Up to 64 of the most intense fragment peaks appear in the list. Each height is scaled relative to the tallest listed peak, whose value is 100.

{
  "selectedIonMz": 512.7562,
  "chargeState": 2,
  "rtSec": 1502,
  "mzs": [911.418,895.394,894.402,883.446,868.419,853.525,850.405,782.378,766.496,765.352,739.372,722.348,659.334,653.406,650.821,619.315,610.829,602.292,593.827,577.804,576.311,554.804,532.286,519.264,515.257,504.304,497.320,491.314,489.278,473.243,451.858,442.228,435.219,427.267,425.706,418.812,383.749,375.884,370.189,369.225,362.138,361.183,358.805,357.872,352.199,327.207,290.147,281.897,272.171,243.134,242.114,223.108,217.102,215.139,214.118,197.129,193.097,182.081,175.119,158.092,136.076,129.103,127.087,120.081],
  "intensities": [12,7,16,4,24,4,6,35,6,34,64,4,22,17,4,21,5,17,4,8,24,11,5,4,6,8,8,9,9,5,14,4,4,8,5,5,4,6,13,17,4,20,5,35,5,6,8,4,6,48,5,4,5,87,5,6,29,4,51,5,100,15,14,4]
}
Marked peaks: 136.076 is imm Y, 215.139 is a(2), 175.119 is y(1), 243.134 is b(2), 782.378 is y(6), 765.352 is y(6)-17, 619.315 is y(5), 361.183 is y(3), 602.292 is y(5)-17, 894.402 is y(7)-17, 911.418 is y(7), 290.147 is y(2), 850.405 is b(7), 515.257 is y(4)-17, 425.706 is b(7)^2, 532.286 is y(4), 158.092 is y(1)-17
Peptide matches: {"IEYSK(carb)ADR": "85%", "(carb)-IEYSKADR": "5%"}
Precursor mass error: -0.7 ppm | Explained intensity: 50% | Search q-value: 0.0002 | Species: Salpingoeca rosetta | Observed mass: 1023.498 Da | Residues whose order the peaks leave open: none

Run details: Proteins were digested with trypsin.